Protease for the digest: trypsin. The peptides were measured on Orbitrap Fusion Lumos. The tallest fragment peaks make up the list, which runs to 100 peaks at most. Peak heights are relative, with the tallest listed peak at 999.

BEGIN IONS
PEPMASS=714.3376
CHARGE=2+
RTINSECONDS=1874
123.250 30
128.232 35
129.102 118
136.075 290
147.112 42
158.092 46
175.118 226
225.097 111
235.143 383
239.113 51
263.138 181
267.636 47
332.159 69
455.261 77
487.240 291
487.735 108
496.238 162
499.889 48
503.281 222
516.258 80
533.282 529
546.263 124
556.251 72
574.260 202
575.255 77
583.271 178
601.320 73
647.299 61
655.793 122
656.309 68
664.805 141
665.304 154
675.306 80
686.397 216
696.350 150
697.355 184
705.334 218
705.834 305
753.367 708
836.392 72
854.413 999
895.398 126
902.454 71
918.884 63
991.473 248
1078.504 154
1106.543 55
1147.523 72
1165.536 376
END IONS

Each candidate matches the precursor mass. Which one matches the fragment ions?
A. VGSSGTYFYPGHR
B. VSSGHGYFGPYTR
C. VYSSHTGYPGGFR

Pick C, VYSSHTGYPGGFR.

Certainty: 0.99
Annotation:
y1: 175.118
y5: 533.282
y6: 696.350
y7: 753.367
y8: 854.413
y9: 991.473
y9++: 496.238
y10: 1078.504
y11: 1165.536
y11++: 583.271
y12++: 664.805
b2: 263.138
b5: 574.260
b6: 675.306
b8: 895.398
y1-NH3: 158.092
y5-NH3: 516.258
y9-H2O++: 487.240
y11-H2O: 1147.523
y12-H2O++: 655.793
b3-H2O: 332.159
b5-H2O: 556.251
a2: 235.143
a5: 546.263
precursor-H2O++: 705.334
SH internal: 225.097
HT internal: 239.113
imm(Y): 136.075
y12++ isotope: 665.304
precursor-H2O++ isotope: 705.834